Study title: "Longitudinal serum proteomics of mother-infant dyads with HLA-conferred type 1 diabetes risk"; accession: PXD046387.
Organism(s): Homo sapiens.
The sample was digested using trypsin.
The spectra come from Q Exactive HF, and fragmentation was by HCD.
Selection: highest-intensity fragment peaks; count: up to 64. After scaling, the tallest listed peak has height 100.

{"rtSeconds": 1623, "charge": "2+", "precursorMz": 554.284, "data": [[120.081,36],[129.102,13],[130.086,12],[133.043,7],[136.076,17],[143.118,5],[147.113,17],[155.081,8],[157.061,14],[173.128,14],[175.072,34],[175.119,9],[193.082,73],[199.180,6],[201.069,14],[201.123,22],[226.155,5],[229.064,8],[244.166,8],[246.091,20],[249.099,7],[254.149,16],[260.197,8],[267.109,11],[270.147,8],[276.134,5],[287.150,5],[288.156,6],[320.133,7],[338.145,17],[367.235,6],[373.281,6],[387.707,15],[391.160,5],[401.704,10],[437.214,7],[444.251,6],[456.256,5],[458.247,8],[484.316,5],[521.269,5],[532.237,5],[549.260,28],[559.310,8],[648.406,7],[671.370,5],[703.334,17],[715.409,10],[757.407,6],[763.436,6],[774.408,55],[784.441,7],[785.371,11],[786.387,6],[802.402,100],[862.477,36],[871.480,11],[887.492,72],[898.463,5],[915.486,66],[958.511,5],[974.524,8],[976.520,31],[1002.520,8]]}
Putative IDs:
* MNFRPGVLSS (confident, 99%)
Modified residues: none; Elemental formula: C48H78N14O14S; Monoisotopic mass: 1106.5543 Da; Explained intensity: 71%; Bond coverage: 8 of 9; Protein: Inter-alpha-trypsin inhibitor heavy chain H4 (ITIH4, Q14624); Location: 658-667; Species: Homo sapiens
Fragment annotation:
mz,ion
802.402,b7+
193.082,y2+
887.492,a8+
915.486,b8+
774.408,a7+
120.081,imm(F)
862.477,y8+
175.072,y2-H2O+
976.520,y9+
549.260,b4+
201.123,internal LS
246.091,b2+
703.334,b6+
254.149,internal PGV
173.128,internal LS-CO
785.371,b7-NH3+
401.704,b7++
715.409,y7+
229.064,b2-NH3+
155.081,internal PG
458.247,b8++
559.310,y6+
974.524,a9+
1002.520,b9+
367.235,internal PGVL
288.156,y3-H2O+
898.463,b8-NH3+
958.511,y9-H2O+
521.269,a4+
532.237,b4-NH3+